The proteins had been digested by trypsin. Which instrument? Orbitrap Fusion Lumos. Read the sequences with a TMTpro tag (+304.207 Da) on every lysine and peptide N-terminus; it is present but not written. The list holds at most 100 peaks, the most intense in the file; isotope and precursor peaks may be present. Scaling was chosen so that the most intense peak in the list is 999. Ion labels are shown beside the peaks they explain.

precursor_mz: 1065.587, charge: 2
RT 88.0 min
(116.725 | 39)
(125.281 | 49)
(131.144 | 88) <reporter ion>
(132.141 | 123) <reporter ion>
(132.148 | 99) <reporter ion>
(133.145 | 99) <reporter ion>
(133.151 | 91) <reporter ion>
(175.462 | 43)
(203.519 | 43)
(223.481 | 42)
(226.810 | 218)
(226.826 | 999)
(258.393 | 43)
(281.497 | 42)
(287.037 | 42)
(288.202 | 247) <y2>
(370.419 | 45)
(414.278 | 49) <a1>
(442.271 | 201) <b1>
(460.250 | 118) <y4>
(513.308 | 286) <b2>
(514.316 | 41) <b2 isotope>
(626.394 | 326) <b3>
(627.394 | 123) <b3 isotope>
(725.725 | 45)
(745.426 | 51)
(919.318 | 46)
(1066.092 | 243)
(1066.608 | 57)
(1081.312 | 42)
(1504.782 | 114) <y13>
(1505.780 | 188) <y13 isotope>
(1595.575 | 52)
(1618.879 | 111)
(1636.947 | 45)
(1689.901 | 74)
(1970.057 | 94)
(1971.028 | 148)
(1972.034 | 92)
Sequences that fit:
1) HALPMINILTFDGDIR | strong
Mods: only the fixed ones
Elemental formula: C90[13C]7H157N23[15N]2O26S
Calculated monoisotopic mass: 2129.1628 Da
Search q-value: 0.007
Measured neutral mass: 2129.159 Da